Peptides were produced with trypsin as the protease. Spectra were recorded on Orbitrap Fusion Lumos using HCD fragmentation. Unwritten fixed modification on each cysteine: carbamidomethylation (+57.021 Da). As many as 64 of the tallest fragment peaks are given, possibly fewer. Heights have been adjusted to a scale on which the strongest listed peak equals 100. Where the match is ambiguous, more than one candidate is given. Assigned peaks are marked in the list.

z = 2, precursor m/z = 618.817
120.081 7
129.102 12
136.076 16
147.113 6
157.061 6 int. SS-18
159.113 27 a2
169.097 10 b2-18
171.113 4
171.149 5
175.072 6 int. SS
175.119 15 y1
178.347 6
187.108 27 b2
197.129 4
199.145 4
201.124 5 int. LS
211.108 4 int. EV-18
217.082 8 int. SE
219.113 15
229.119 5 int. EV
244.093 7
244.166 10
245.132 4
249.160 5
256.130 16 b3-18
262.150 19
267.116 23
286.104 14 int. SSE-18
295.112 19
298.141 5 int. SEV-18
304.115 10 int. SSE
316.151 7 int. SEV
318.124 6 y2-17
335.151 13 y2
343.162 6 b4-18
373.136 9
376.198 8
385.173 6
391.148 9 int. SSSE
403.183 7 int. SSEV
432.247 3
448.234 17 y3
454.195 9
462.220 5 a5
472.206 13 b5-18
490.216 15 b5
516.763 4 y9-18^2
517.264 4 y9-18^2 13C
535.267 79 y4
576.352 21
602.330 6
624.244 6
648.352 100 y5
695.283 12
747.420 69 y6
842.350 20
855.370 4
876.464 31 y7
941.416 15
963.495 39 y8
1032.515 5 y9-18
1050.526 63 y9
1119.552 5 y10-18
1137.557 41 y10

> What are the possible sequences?
1. VSSSEVLSLCR (0.99)

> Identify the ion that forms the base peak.
Identity of m/z 648.352: y5 - the last 5 residues (LSLCR), charge 1+.

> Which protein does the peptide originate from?
(thale cress) hypothetical protein (At5g61220, A0A384KR66), residues 2 to 12.

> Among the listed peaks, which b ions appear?
b2 and b5.

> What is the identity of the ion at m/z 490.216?
You are looking at b5 at m/z 490.216, which corresponds to the first 5 residues (VSSSE), charge 1+.